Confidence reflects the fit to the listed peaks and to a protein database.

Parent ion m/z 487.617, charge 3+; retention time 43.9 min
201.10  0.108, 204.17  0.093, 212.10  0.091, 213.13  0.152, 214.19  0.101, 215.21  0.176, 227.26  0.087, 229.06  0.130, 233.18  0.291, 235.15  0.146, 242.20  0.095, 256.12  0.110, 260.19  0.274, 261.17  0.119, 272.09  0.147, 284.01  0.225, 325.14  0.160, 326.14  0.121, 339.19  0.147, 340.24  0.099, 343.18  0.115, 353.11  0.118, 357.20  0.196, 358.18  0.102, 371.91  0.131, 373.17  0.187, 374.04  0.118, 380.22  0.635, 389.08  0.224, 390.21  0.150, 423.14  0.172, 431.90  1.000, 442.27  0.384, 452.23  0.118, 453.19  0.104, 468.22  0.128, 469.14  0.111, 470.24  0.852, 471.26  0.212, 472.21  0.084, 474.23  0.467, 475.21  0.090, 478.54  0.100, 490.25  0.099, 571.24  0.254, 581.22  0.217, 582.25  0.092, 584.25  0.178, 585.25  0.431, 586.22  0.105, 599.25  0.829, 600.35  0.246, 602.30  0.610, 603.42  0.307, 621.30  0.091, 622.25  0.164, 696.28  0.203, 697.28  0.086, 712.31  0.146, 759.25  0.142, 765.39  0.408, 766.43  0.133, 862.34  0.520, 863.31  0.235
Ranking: {"KIDLEPYQTLLK": "very strong, 99%"}
Cleavages seen: 8 of 11
From protein: Membrane protein YneK (yneK, P45711)
Precursor neutral mass: 1459.829 Da
Order not fixed by the main ion series: K1-D3, L11-K12
Peak annotations: 242.20: b2 or y2-H2O | 260.19: y2 | 357.20: b3 | 373.17: y3 | 431.90: y7++ | 452.23: b4-H2O | 470.24: b4 | 471.26: b4 M+1 | 474.23: y4 | 475.21: y4 M+1 | 571.24: a5 | 581.22: b5-H2O | 584.25: y5-H2O | 585.25: y5-NH3 | 586.22: y5-NH3 M+1 | 599.25: b5 | 600.35: b5 M+1 | 602.30: y5 | 603.42: y5 M+1 | 696.28: b6 | 697.28: b6 M+1 | 765.39: y6 | 766.43: y6 M+1 | 862.34: y7 | 863.31: y7 M+1

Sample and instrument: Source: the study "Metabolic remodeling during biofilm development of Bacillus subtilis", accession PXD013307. Derived from Bacillus subtilis subsp. subtilis NCIB 3610 = ATCC 6051 = DSM 10. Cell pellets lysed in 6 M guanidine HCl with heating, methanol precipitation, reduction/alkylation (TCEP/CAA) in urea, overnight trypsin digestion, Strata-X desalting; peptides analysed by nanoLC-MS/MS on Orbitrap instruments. Sample details: strain: NCIB 3610; material: pellicle biofilm cells; time: 28 h. The peptides come from proteins digested with trypsin. Spectra were acquired by HCD fragmentation. MS2 resolution: low (0.5 m/z tolerance).